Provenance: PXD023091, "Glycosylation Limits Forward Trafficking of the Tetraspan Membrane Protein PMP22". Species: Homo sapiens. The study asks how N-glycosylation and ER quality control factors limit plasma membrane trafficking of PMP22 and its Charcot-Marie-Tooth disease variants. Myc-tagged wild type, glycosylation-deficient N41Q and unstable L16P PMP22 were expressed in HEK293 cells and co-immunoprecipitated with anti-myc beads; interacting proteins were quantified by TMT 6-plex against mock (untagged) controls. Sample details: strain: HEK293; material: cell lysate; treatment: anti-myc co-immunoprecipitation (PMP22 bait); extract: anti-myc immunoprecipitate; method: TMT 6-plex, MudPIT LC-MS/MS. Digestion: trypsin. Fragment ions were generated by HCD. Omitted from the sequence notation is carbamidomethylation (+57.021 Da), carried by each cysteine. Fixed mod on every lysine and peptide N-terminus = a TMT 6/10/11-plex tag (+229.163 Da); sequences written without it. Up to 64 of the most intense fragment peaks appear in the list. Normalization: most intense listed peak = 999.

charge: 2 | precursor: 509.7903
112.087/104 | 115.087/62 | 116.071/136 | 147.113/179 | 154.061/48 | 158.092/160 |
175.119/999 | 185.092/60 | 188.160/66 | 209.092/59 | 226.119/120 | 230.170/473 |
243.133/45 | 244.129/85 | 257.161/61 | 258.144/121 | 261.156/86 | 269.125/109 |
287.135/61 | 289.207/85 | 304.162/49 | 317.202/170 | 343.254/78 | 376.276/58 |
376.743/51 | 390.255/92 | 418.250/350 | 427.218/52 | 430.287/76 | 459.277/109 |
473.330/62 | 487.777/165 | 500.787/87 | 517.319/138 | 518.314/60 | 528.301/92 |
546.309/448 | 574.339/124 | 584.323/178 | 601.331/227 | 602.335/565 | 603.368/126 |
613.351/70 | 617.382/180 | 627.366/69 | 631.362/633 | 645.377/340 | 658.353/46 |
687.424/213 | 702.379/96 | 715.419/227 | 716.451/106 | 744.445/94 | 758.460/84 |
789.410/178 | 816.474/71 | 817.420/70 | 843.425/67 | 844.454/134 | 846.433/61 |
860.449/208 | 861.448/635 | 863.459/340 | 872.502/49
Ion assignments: [(175.119, "y1 +R"), (304.162, "y2 +E"), (601.331, "y5 +PSL"), (702.379, "y6 +T"), (317.202, "b1 +S"), (418.250, "b2 +T"), (602.335, "b4 +PS"), (715.419, "b5 +L"), (844.454, "b6 +E"), (158.092, "y1-17"), (287.135, "y2-17"), (244.129, "y4-17(2+)"), (584.323, "b4-18"), (289.207, "a1"), (390.255, "a2"), (574.339, "a4"), (687.424, "a5"), (500.787, "parent-18(2+)"), (427.218, "int. PSLE"), (112.087, "immonium R-17"), (230.170, "whole tag")]
Ranked matches:
#1 STPSLER (98%)
Mods: only the fixed ones
Chemical formula: C40[13C]4H76N11[15N]O15
Mass error: +0.3 ppm
Backbone bonds with an ion: 5 of 6
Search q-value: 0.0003
Protein: IQ motif and SEC7 domain-containing protein 1 (IQSEC1, Q6DN90)
Residues: 361-367
Observed mass: 1017.566 Da
Order not shown by the fragments: P3-S4